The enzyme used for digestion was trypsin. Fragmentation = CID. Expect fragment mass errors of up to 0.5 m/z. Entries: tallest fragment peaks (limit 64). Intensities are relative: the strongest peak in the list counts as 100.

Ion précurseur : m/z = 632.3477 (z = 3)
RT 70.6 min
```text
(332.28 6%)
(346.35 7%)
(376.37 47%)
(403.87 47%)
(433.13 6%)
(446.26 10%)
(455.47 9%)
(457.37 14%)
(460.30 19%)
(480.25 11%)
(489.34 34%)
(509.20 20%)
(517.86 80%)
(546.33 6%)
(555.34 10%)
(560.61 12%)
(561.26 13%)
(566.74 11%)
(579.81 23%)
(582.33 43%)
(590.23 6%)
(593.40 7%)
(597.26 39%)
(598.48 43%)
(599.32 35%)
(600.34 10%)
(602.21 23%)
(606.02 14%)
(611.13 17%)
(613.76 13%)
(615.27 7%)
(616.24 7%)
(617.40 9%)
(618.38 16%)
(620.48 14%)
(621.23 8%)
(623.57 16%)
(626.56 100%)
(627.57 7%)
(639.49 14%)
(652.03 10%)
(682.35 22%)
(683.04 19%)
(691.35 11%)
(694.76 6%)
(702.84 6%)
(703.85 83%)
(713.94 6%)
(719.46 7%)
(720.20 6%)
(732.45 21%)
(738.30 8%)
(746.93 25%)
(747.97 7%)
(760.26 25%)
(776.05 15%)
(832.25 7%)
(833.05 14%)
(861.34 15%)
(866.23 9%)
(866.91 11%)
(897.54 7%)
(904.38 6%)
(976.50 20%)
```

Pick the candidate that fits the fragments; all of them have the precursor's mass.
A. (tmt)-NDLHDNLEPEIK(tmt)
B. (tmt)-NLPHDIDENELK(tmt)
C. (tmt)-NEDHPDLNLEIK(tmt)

The peptide is (tmt)-NLPHDIDENELK(tmt) (B). How many b and y ions does each candidate match? 8 for A, 18 for B and 9 for C.

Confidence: high, 99%
Identified fragments: b4 2+ (346.35) | y1 (376.37) | b5 2+ (403.87) | b2 (457.37) | b6 2+ (460.30) | y2 (489.34) | b7 2+ (517.86) | b8 2+ (582.33) | y3 (618.38) | precursor-H2O 3+ (626.56) | b9 2+ (639.49) | b4 (691.35) | b10 2+ (703.85) | y4 (732.45) | y5 (861.34) | y6 (976.50)